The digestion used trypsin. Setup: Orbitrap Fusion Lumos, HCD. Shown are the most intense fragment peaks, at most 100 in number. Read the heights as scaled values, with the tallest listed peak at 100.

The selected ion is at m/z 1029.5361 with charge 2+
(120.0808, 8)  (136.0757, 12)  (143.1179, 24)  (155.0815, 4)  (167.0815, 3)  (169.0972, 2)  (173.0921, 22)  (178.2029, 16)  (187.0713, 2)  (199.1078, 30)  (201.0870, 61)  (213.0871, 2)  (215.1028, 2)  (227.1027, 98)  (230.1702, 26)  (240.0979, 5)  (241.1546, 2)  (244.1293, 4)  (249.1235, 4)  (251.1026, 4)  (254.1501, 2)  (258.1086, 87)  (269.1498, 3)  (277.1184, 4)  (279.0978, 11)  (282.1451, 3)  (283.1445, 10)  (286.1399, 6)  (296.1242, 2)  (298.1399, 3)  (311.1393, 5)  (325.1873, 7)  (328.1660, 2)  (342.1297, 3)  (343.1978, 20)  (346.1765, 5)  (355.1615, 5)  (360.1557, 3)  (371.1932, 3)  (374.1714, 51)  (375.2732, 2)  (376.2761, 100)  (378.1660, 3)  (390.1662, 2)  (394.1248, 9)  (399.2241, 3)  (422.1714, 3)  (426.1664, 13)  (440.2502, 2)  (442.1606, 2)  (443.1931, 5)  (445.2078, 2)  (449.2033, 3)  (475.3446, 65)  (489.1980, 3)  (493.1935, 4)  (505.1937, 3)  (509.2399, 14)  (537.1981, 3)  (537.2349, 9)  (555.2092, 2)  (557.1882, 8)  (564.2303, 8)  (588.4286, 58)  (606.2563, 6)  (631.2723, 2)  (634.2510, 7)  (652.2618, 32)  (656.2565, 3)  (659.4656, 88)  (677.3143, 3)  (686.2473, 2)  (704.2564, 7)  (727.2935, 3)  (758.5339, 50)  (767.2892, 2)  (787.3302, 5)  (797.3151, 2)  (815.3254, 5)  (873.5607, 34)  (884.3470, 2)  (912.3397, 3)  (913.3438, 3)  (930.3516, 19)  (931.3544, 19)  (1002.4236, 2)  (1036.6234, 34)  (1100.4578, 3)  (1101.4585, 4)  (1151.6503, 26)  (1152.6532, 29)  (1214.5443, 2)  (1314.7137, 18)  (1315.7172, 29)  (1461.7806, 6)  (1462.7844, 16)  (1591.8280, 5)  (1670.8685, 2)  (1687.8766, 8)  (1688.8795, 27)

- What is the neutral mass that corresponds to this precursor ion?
  Multiplying (m/z − 1.00728) by 2 gives a neutral mass of 2057.058 Da.

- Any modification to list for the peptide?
  Yes, it carries a TMT 6/10/11-plex tag on K16.

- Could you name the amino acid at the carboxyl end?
  Lysine, written K.

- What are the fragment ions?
  y1 +K(+229.16) at 376.2761, y2 +V at 475.3446, y3 +L at 588.4286, y4 +A at 659.4656, y5 +V at 758.5339, y6 +D at 873.5607, y7 +Y at 1036.6234, y8 +D at 1151.6503, y9 +Y at 1314.7137, y10 +F at 1461.7806, y12 +PE at 1687.8766, b2 +AE at 201.0870, b3 +G at 258.1086, b4 +I at 371.1932, b3-H2O at 240.0979, a2 at 173.0921, a4 at 343.1978, int(EG) at 187.0713, int(PE-CO) at 199.1078, int(DV) at 215.1028, int(PE) at 227.1027, int(EF-CO) at 249.1235, int(YD-CO) at 251.1026, int(EF) at 277.1184, int(YD) at 279.0978, int(FY-CO) at 283.1445, int(DVA) at 286.1399, int(FY) at 311.1393, int(PEF) at 374.1714, int(YDV) at 378.1660, int(DYD) at 394.1248, int(DVAL) at 399.2241, int(FYD) at 426.1664, int(YDY) at 442.1606, int(YDVA) at 449.2033, int(DYDV) at 493.1935, int(PEFY) at 537.2349, int(EFYD) at 555.2092, int(YDYD) at 557.1882, int(PEFYD) at 652.2618, int(PEFYDY) at 815.3254, imm F at 120.0808, imm Y at 136.0757, whole tag at 230.1702, y8 iso1 at 1152.6532, y9 iso1 at 1315.7172

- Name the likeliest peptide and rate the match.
  AEGIPEFYDYDVALVK(+229.16), 0.99